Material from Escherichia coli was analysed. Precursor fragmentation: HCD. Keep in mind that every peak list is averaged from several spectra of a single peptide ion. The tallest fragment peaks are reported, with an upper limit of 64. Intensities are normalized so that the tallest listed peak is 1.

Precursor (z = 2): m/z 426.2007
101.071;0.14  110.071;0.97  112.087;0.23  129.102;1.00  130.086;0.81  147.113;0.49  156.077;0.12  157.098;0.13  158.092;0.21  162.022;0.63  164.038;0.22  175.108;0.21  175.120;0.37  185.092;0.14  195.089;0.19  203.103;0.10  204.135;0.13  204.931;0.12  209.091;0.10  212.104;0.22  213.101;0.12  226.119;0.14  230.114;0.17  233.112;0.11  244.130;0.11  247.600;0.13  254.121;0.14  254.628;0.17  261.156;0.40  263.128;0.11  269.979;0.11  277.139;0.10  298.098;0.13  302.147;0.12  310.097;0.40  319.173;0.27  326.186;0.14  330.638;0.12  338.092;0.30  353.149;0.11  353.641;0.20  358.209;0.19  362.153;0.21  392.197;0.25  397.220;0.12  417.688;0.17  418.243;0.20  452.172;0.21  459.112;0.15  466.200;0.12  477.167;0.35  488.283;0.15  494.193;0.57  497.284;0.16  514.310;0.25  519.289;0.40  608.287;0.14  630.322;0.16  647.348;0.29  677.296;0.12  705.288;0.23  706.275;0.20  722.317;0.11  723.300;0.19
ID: C[Pyro-carbamidomethyl]GHRPNK (0.99)
PTMs: cyclised carbamidomethylation on C1 | Intensity explained: 48% | Order taken from the database: C1-G2
Peaks accounted for:
  129.10 y1-H2O
  110.07 imm H
  130.09 y1-NH3
  494.19 b4
  147.11 y1
  261.16 y2
  310.10 a3
  477.17 b4-NH3
  338.09 b3
  514.31 y4
  112.09 imm R-NH3
  705.29 b6
  358.21 y3
  417.69 precursor-NH3 2+
  497.28 y4-NH3
  326.19 y5 2+
  247.60 b4 2+
  466.20 a4
  677.30 a6
  353.15 b6 2+
  244.13 y2-NH3